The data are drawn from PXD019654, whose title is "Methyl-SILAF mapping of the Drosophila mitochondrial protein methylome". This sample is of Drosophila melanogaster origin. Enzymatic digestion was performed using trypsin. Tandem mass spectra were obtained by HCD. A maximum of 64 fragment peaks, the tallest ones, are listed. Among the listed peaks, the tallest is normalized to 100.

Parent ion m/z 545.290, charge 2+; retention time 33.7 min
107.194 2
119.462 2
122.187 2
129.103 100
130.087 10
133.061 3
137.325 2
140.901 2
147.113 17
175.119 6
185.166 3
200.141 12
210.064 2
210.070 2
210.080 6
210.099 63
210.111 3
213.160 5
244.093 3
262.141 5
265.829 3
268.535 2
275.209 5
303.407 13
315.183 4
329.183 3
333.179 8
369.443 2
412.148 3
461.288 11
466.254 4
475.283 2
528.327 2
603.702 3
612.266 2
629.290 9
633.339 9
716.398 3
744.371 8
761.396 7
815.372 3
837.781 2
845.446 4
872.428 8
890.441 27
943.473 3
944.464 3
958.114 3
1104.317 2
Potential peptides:
1. AKEQGDWKK | confident
Cleavages seen: 6 of 8 | Source protein: Cytochrome c oxidase subunit 4 (COX4, Q9VIQ8) | Protein positions: 77-85 | Taxon: Drosophila melanogaster | Stretches of unproven order: A1-K2, G5-D6
Peak labels: 129.103 = y1-H2O, 130.087 = y1-NH3, 147.113 = y1, 200.141 = b2, 275.209 = y2, 329.183 = b3, 461.288 = y3, 612.266 = b6-NH3, 629.290 = b6, 633.339 = y5, 744.371 = y6-NH3, 761.396 = y6, 815.372 = b7, 872.428 = y7-H2O, 890.441 = y7, 943.473 = b8